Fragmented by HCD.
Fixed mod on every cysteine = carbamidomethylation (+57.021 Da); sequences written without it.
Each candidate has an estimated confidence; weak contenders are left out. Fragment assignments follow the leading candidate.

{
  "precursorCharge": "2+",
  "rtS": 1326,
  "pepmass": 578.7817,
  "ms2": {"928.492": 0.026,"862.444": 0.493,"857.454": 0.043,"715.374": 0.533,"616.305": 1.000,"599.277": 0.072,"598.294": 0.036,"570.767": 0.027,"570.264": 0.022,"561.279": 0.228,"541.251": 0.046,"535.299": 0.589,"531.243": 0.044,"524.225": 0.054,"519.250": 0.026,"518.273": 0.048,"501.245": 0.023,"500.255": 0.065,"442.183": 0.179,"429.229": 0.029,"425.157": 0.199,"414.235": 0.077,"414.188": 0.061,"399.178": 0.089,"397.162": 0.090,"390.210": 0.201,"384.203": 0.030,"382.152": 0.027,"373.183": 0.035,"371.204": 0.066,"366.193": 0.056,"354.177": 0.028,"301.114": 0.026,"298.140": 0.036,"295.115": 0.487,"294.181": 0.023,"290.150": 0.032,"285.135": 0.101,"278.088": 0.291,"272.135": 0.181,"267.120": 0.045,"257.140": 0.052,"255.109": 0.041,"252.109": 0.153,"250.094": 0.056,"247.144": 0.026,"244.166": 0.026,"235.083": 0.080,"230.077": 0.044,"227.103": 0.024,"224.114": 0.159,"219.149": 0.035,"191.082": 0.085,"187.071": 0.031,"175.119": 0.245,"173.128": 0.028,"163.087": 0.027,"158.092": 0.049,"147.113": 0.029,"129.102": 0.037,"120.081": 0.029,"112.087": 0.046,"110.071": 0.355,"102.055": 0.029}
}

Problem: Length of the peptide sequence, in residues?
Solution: 10 amino acid residues.

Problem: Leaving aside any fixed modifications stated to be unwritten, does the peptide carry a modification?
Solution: Yes: carbamylation on the N-terminus.

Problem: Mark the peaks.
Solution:
- imm. E, 102.055
- imm. H, 110.071
- imm. R-NH3, 112.087
- imm. F, 120.081
- y1-NH3+, 158.092
- y1+, 175.119
- FV-CO internal, 219.149
- PE internal, 227.103
- FV internal, 247.144
- HF-CO internal, 257.140
- a2+, 267.120
- b2-NH3+, 278.088
- HF internal, 285.135
- b2+, 295.115
- PEA internal, 298.140
- y4-NH3+, 373.183
- HFV internal, 384.203
- y4+, 390.210
- a3+, 414.188
- b3-NH3+, 425.157
- b3+, 442.183
- y9++, 500.255
- y5-H2O+, 501.245
- y5+, 519.250
- b4-NH3+, 524.225
- b4+, 541.251
- precursor-NH3++, 570.264
- precursor-NH3++ iso1, 570.767
- y6-H2O+, 598.294
- y6-NH3+, 599.277
- y6+, 616.305
- y7+, 715.374
- y8+, 862.444

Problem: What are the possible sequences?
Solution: [+43.0058]-NHFVPEAGSR, probability 99%